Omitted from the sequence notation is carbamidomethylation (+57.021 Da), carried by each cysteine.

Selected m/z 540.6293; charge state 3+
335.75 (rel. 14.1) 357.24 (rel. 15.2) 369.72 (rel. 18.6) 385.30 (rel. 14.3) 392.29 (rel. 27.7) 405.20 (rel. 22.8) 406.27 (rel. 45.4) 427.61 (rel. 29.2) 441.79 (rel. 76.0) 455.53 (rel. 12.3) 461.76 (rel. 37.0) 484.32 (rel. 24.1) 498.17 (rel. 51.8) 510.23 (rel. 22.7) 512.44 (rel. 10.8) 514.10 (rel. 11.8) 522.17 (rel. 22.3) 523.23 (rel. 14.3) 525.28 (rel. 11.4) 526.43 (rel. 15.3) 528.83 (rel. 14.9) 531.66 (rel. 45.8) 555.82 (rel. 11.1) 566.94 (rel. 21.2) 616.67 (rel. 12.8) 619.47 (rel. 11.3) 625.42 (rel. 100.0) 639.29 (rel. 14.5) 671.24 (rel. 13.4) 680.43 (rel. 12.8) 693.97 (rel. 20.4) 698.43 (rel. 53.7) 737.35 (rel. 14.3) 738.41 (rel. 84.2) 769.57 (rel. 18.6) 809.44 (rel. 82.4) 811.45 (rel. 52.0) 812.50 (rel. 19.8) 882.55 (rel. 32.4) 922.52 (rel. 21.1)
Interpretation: MKDLPIIALDFESK
Estimated confidence: very high, 99%
Runners-up: n/a
Modifications: none; Calculated monoisotopic mass: 1618.8640 Da; Precursor error: +1.3 ppm; Matched intensity: 71%; Cleavages seen: 8 of 13; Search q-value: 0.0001; Protein: Orotidine 5'-phosphate decarboxylase (pyrF, A6QGA5); Taxon: Staphylococcus aureus
Assigned peaks: y4 = 510.23, y5 = 625.42, y6 = 738.41, y6^2+ = 369.72, y7 = 809.44, y7^2+ = 405.20, y8 = 922.52, y8^2+ = 461.76, y10^2+ = 566.94, b6 = 698.43, b7 = 811.45, b7^2+ = 406.27, b8 = 882.55, b8^2+ = 441.79, b9^2+ = 498.17, b10^2+ = 555.82, b12^2+ = 693.97, b13^2+ = 737.35, b3-H2O = 357.24, b6-H2O = 680.43, b7 13C = 812.50

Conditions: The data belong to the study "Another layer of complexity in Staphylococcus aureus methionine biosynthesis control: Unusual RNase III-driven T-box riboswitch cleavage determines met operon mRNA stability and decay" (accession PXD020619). The biological source of the sample is Staphylococcus aureus subsp. aureus str. Newman. The protease here was trypsin. Fragmentation = CID. The fragment scans are low resolution (about ±0.5 m/z).